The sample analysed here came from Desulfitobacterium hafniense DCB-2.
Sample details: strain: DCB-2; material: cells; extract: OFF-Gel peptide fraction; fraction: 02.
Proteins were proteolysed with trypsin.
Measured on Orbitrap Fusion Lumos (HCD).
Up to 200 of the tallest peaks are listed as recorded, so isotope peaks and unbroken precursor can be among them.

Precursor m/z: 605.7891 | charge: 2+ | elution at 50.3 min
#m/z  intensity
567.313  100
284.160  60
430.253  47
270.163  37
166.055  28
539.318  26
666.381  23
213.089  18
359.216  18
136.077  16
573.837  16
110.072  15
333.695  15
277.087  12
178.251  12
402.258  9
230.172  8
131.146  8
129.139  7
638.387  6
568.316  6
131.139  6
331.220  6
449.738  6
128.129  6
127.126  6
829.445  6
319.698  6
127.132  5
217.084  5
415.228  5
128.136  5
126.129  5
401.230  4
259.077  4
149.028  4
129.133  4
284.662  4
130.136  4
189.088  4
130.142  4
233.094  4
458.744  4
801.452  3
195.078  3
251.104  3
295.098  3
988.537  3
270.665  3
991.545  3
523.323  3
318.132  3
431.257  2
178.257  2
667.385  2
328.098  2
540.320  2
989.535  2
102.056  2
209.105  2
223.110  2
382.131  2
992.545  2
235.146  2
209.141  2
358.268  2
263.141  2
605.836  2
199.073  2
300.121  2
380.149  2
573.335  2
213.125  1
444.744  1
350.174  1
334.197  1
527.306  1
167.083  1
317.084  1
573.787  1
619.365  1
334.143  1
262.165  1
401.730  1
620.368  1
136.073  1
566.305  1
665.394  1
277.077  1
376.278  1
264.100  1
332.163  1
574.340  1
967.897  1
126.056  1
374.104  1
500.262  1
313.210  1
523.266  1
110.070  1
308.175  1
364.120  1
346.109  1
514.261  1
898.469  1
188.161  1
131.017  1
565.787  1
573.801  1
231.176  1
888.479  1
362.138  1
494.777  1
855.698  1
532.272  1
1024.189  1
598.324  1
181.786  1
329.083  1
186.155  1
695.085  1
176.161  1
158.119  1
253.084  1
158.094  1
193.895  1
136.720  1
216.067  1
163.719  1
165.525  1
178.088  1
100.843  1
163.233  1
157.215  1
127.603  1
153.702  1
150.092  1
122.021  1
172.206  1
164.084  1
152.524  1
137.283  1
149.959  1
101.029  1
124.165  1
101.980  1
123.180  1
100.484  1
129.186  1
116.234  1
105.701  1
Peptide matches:
- [TMT6plex]-EAHVYSEM[Oxidation] (very high, 99%)
Molecular formula: C49[13C]4H80N11[15N]O18S
Calculated monoisotopic mass: 1209.5539 Da
Backbone bonds with an ion: 7 of 7
Cleavage: one end was not made by the enzyme
Order taken from the database: none
Matched peaks: 102.056: Imm-E | 110.072: Imm-H | 126.129: reporter ion | 127.126: reporter ion | 127.132: reporter ion | 128.129: reporter ion | 128.136: reporter ion | 129.133: reporter ion | 129.139: reporter ion | 130.136: reporter ion | 130.142: reporter ion | 131.139: reporter ion | 131.146: reporter ion | 136.077: Imm-Y | 166.055: y1 | 189.088: internal-SE-CO | 199.073: internal-SE-H2O | 209.105: internal-AH | 217.084: internal-SE | 223.110: internal-YS-CO | 230.172: whole tag | 231.176: whole tag iso1 | 233.094: internal-YS-H2O | 235.146: internal-VY-CO | 251.104: internal-YS | 263.141: internal-VY | 277.087: y2-H2O | 295.098: y2 | 308.175: internal-AHV | 318.132: y3-CH4SO | 331.220: a1 | 332.163: internal-VYS-H2O | 333.695: b4²⁺ | 334.197: b4²⁺ iso1 | 350.174: internal-VYS | 359.216: b1 | 362.138: internal-YSE-H2O | 364.120: y3-H2O | 380.149: internal-YSE | 382.131: y3 | 402.258: a2 | 415.228: b5²⁺ | 430.253: b2 | 431.257: b2 iso1 | 449.738: b6-H2O²⁺ | 458.744: b6²⁺ | 514.261: b7-H2O²⁺ | 523.266: b7²⁺ | 539.318: a3 | 540.320: a3 iso1 | 567.313: b3 | 568.316: b3 iso1 | 573.787: parent-CH4SO²⁺ | 638.387: a4 | 666.381: b4 | 667.385: b4 iso1 | 801.452: a5 | 829.445: b5 | 898.469: b6-H2O